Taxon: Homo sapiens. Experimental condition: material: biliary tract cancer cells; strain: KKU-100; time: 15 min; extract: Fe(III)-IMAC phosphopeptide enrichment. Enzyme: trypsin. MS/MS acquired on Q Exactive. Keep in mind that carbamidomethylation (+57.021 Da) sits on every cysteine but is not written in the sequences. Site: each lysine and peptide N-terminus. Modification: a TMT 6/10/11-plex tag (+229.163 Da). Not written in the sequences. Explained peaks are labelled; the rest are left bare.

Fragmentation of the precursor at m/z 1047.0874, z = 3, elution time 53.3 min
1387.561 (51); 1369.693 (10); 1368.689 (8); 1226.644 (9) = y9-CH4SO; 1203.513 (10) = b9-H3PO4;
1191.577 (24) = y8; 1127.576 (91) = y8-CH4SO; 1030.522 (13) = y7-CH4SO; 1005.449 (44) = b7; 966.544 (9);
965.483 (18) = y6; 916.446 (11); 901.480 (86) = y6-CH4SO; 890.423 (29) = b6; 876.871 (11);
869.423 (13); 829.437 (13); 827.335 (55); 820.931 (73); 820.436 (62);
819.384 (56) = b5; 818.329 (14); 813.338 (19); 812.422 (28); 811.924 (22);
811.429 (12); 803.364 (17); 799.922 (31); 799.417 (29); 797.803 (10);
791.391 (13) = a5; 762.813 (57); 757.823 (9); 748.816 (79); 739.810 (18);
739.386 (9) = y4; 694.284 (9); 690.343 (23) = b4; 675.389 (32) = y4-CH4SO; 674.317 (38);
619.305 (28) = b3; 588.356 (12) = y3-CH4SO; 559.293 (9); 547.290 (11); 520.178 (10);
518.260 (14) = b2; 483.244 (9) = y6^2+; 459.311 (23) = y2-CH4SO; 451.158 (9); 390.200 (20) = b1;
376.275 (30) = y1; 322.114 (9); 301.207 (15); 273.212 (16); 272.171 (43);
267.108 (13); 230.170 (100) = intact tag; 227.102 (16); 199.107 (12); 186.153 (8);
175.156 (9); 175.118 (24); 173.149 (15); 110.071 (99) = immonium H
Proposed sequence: CQTAEADS(ph)ES(ph)DHEVPEPESEM(ox)K, secure, 99%
Modifications: phosphorylation on S8, phosphorylation on S10 and oxidation on M21; Calculated mass: 3138.2490 Da; Matched intensity: 46%; Cleavages seen: 11 of 21; Protein: Condensin complex subunit 3 (NCAPG, Q9BPX3); Protein positions: 966-987; Precursor neutral mass: 3138.240 Da; Residues whose order the peaks leave open: S8-V14, P15-E16, P17-E18, S19-M21